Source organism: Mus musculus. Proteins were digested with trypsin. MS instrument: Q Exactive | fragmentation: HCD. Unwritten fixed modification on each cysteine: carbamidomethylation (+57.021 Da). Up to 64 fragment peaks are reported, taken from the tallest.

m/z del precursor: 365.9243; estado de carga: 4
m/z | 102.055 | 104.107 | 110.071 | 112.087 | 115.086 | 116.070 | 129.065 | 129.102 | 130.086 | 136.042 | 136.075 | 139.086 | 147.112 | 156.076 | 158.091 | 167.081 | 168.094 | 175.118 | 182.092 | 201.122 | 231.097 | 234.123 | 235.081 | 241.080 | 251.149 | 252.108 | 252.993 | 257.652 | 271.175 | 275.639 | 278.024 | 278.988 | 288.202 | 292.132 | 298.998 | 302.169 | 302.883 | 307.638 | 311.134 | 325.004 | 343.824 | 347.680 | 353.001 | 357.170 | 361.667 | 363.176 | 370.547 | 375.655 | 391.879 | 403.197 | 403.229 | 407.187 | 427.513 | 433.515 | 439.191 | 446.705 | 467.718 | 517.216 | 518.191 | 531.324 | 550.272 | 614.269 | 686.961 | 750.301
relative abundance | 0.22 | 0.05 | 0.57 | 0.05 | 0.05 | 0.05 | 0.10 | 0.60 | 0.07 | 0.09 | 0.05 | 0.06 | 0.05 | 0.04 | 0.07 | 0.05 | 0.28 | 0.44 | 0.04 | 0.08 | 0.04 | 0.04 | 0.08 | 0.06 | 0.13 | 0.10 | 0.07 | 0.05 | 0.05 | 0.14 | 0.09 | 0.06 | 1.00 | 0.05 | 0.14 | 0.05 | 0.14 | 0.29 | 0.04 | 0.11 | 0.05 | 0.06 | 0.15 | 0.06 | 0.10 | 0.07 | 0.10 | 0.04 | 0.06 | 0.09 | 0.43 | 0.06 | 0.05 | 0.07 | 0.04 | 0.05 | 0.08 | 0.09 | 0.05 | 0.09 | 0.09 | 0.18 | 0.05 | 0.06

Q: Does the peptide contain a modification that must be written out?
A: Yes, report dioxidation on M7.

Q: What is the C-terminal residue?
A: Arginine, symbol R.

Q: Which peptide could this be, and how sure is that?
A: KNHEEEM[Dioxidation]KDLR
Posterior probability: 90%
Close rivals: -

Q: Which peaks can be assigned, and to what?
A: Imm-E (102.055), Imm-H (110.071), Imm-R-NH3 (112.087), y(1)-NH3+ (158.091), y(1)+ (175.118), b(3)-NH3++ (182.092), int(NH) (252.108), y(4)-NH3++ (257.652), y(2)-NH3+ (271.175), y(2)+ (288.202), int(M[Dioxidation]K) (292.132), b(5)-NH3++ (311.134), y(5)++ (347.680), prec-NH3++++ (361.667), b(3)-NH3+ (363.176), b(6)-NH3++ (375.655), y(6)-H2O++ (403.197), y(3)+ (403.229), y(7)-H2O++ (467.718), y(4)+ (531.324), b(6)-NH3+ (750.301)

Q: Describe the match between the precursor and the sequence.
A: m/z calculated: 365.9254. Resulting error: -3.0 ppm.

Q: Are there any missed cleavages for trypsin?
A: 2 in total, after K1 and K8.

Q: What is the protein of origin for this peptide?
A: Keratin, type I cytoskeletal 10 (KRT10, P13645, Homo sapiens), residues 285 to 295.

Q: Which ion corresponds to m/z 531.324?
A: m/z 531.324 represents y(4)+, namely the last 4 residues (KDLR), charge 1+.